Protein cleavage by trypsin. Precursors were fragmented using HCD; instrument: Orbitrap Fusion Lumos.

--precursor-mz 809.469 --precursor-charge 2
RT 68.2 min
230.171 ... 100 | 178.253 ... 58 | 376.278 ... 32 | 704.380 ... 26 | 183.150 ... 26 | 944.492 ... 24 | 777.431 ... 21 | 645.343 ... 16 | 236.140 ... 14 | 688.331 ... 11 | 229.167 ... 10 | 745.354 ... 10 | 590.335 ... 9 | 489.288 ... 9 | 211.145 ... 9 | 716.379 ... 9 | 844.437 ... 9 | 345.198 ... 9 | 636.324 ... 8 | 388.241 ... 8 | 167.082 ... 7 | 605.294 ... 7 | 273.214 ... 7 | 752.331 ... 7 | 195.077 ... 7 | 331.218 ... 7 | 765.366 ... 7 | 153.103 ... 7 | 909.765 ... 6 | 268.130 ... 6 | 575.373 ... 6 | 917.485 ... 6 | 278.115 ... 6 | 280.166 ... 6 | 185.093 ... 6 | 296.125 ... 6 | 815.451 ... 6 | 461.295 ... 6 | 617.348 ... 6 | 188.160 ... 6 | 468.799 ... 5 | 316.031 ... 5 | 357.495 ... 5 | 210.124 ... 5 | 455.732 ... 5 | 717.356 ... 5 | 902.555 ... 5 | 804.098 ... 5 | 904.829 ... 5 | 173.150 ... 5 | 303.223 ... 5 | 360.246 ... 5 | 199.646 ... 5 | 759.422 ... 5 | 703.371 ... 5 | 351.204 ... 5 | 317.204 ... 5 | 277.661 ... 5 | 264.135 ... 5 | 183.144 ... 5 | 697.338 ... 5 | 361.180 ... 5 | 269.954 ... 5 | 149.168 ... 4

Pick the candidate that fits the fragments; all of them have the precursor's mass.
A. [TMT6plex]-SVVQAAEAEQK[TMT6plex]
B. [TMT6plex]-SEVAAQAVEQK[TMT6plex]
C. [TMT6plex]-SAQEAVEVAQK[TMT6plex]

Candidate C, [TMT6plex]-SAQEAVEVAQK[TMT6plex].

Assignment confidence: confident
Fragment assignments: 376.28 (y1); 575.37 (y3); 902.56 (y6); 317.20 (b1); 388.24 (b2); 645.34 (b4); 716.38 (b5); 815.45 (b6); 944.49 (b7); 360.25 (a2); 617.35 (a4); 230.17 (tag ion)